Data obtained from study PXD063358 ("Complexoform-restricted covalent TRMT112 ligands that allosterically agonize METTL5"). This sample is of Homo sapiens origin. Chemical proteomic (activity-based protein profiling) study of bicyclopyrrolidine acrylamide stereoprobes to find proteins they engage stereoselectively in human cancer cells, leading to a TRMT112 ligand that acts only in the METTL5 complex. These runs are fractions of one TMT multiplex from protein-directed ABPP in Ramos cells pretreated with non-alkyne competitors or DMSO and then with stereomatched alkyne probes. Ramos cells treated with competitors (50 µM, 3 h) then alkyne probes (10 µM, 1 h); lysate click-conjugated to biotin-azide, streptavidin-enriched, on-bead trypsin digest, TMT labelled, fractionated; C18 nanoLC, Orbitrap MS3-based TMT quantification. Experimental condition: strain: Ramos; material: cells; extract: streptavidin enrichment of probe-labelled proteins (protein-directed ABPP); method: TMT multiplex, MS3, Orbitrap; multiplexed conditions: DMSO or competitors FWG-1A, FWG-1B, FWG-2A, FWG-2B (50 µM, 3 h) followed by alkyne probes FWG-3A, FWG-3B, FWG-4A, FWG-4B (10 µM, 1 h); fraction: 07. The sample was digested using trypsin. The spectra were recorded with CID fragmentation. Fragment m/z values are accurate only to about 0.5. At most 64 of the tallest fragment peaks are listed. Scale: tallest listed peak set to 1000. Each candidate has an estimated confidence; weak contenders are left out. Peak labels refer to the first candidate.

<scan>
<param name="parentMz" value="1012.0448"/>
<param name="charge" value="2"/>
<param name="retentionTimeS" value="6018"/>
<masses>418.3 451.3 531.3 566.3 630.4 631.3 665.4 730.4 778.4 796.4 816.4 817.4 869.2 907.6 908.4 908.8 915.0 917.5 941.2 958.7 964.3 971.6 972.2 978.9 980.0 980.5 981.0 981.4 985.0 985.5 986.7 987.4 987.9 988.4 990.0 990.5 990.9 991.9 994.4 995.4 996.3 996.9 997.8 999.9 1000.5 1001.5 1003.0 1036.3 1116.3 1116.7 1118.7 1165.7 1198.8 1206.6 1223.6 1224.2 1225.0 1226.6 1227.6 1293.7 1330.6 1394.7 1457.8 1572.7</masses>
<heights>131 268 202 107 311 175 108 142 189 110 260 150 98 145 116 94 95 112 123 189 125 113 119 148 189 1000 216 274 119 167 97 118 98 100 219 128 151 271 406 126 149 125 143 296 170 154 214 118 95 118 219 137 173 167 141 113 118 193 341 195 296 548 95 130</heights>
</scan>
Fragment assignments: [(451.3, "y1"), (566.3, "y2"), (730.4, "b3"), (778.4, "y11^2"), (907.6, "y5"), (1003.0, "precursor-H2O^2"), (1116.7, "b7"), (1206.6, "y8"), (1293.7, "y9"), (1457.8, "b10"), (1572.7, "b11")]
Leading candidate: [TMTpro]-YYVSPSDLLDDK[TMTpro] [0.90]
Modifications: a TMTpro tag on the N-terminus and a TMTpro tag on K12 | Monoisotopic mass: 2022.0807 Da | Error: -2.8 ppm | Share of listed intensity explained: 15% | Backbone bonds with an ion: 6 of 11 | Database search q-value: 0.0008 | Protein match: Mediator of RNA polymerase II transcription subunit 1 (MED1, Q15648) | Residues: 224-235 | Precursor neutral mass: 2022.075 Da | Stretches of unproven order: Y2-V3, P5-D7, L8-D10